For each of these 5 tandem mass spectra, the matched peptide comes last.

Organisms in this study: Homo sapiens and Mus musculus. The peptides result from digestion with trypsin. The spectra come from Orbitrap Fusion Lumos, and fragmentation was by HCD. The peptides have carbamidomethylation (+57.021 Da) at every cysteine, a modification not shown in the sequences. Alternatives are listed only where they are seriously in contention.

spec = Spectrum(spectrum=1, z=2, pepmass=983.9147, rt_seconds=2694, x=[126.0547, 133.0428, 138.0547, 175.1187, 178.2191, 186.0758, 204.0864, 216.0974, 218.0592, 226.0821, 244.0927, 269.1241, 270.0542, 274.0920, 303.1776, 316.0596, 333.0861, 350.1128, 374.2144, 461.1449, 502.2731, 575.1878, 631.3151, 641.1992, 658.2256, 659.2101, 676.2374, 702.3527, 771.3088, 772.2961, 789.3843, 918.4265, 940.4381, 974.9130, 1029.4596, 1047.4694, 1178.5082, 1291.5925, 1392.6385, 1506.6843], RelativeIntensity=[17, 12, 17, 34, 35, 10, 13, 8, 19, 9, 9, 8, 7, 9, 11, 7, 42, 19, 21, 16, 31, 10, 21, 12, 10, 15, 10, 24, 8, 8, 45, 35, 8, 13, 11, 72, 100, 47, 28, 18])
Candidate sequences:
1. CGDQNTLMEESAEQAQR - 99%
Elemental formula: C75H123N25O33S2
Calculated mass: 1965.8157 Da
Bonds covered: 15 of 16
Observed mass: 1965.815 Da
Fragment ions: 133.0428 [a1], 175.1187 [y1], 216.0974 [internal NT], 218.0592 [b2], 244.0927 [internal DQ], 303.1776 [y2], 333.0861 [b3], 374.2144 [y3], 461.1449 [b4], 502.2731 [y4], 575.1878 [b5], 631.3151 [y5], 658.2256 [b6-H2O], 659.2101 [b6-NH3], 676.2374 [b6], 702.3527 [y6], 771.3088 [b7-H2O], 772.2961 [b7-NH3], 789.3843 [y7], 918.4265 [y8], 974.9130 [precursor-H2O++], 1029.4596 [y9-H2O], 1047.4694 [y9], 1178.5082 [y10], 1291.5925 [y11], 1392.6385 [y12], 1506.6843 [y13]

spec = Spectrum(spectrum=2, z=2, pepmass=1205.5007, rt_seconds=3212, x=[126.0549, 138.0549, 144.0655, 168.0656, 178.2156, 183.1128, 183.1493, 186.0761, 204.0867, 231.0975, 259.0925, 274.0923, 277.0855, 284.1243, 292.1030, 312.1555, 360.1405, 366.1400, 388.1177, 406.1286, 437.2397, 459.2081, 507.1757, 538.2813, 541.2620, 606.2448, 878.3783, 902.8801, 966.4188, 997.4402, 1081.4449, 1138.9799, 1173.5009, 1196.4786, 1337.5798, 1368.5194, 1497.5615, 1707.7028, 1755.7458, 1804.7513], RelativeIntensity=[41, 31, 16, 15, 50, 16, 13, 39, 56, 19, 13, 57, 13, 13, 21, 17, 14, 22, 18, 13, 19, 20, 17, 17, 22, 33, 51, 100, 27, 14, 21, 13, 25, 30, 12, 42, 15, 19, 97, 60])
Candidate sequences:
1. VTEEM(+15.99)PPLEGDDDTSRMEEVD - 90%
Elemental formula: C96H152N24O44S2
Calculated mass: 2408.9836 Da
Bonds covered: 9 of 20
Observed mass: 2408.987 Da
Fragment ions: 183.1128 [b2-H2O], 312.1555 [b3-H2O], 360.1405 [internal TEE], 388.1177 [internal EEM(+15.99)-H2O], 406.1286 [internal EEM(+15.99)], 437.2397 [internal PPLE], 459.2081 [b4], 507.1757 [internal TEEM(+15.99)], 606.2448 [b5], 902.8801 [y16++], 966.4188 [y8], 1081.4449 [y9], 1138.9799 [b20++], 1173.5009 [precursor-CH4SO++], 1196.4786 [y10], 1368.5194 [y12], 1497.5615 [y13], 1707.7028 [y15], 1804.7513 [y16]

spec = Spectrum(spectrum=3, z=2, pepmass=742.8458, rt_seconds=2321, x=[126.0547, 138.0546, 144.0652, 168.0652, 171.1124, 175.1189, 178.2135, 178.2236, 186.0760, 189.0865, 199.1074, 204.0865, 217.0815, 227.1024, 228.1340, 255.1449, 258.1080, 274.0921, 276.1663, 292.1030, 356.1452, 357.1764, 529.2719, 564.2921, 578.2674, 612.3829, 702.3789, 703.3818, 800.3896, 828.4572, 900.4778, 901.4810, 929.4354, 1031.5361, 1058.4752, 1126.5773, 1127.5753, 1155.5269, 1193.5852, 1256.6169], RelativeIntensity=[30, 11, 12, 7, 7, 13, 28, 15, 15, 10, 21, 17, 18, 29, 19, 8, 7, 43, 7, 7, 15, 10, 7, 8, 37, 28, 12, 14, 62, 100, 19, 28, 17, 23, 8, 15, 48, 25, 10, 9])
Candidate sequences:
1. SELPEEPSSPQER - 99%
Elemental formula: C61H97N17O26
Calculated mass: 1483.6791 Da
Bonds covered: 7 of 12
Observed mass: 1483.677 Da
Fragment ions: 175.1189 [y1], 189.0865 [a2], 217.0815 [b2], 356.1452 [internal PEE], 529.2719 [y4], 578.2674 [y10++], 800.3896 [y7], 929.4354 [y8], 1058.4752 [y9], 1155.5269 [y10]

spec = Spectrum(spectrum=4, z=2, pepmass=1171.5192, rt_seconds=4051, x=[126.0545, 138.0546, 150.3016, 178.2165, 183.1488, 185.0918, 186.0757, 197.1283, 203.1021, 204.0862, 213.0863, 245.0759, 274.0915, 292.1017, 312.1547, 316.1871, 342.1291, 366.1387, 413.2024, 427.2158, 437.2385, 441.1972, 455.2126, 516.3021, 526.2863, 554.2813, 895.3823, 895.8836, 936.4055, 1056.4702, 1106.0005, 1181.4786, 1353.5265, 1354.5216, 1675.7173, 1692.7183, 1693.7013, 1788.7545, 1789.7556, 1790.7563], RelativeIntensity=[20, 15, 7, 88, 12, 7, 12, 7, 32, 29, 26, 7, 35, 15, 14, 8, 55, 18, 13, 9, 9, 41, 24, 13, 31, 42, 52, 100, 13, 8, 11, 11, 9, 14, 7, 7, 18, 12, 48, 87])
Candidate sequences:
1. VPDEIPPLEGDEDASRMEEVD - 85%
Elemental formula: C97H152N24O41S
Calculated mass: 2341.0268 Da
Bonds covered: 5 of 20
Observed mass: 2341.024 Da
Fragment ions: 197.1283 [b2], 312.1547 [b3], 413.2024 [a4], 441.1972 [b4], 526.2863 [a5], 554.2813 [b5], 936.4055 [y8], 1788.7545 [y16]

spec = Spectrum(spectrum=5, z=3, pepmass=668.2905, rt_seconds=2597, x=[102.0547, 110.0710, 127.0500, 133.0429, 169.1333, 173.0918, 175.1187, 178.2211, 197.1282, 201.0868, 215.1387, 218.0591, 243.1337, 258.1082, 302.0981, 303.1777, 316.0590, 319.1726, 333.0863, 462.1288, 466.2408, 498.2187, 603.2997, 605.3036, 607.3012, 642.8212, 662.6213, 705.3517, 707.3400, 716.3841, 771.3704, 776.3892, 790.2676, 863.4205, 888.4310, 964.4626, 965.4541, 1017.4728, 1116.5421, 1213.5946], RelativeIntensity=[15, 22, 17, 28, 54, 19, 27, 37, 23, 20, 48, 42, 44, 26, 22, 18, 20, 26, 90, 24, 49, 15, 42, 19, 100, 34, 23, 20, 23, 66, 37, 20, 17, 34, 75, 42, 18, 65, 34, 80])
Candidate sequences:
1. CGDEGAEAPVEGDIHYQR - 99%
Elemental formula: C82H123N25O32S
Calculated mass: 2001.8487 Da
Bonds covered: 14 of 17
Observed mass: 2001.850 Da
Fragment ions: 102.0547 [immonium E], 110.0710 [immonium H], 133.0429 [a1], 169.1333 [internal PV-CO], 173.0918 [internal AE-CO], 175.1187 [y1], 197.1282 [internal PV], 201.0868 [internal AE], 218.0591 [b2], 258.1082 [internal EGA], 302.0981 [internal GDE], 303.1777 [y2], 333.0863 [b3], 462.1288 [b4], 466.2408 [y3], 498.2187 [internal PVEGD], 603.2997 [y4], 607.3012 [y10++], 642.8212 [y11++], 707.3400 [y12++], 716.3841 [y5], 771.3704 [y14++], 790.2676 [b8], 888.4310 [y7], 1017.4728 [y8], 1116.5421 [y9], 1213.5946 [y10]